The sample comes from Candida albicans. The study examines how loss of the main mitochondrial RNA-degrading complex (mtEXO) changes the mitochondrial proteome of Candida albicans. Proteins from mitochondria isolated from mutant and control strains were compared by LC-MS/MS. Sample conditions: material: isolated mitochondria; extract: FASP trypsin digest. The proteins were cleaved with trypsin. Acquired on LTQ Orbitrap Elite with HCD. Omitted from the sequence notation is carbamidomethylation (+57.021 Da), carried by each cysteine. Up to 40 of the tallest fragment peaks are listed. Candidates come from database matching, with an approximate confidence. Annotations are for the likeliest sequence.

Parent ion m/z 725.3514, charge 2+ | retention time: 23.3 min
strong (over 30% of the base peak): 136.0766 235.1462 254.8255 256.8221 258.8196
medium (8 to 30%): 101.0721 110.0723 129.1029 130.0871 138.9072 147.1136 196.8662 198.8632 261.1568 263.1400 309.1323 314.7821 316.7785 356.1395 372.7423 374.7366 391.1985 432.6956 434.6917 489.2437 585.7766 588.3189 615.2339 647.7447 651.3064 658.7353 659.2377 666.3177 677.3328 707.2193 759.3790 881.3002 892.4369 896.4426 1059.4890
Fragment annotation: 136.08 is imm Y, 235.15 is a(2)+, 129.10 is y(1)-H2O+, 101.07 is imm Q, 263.14 is b(2)+, 896.44 is y(8)+, 759.38 is y(7)+, 110.07 is imm H, 147.11 is y(1)+, 261.16 is y(2)+, 489.24 is y(4)+, 391.20 is b(3)+, 130.09 is y(1)-NH3+, 588.32 is y(5)+, 1059.49 is y(9)+, 585.78 is y(10)-NH3++, 309.13 is int(HGN)
Top candidate: YVQYHGNVNNNK, 99%
Elemental formula: C63H92N20O20 | Theoretical neutral mass: 1448.6797 Da | Matched intensity: 41% | Backbone bonds with an ion: 8 of 11 | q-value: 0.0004 | From protein: CWH43-like N-terminal domain-containing protein (CAALFM_C402720CA, A0A1D8PLM4) | Position in protein: 262-273 | Residues the ladder does not order: Y1-V2, G6-N7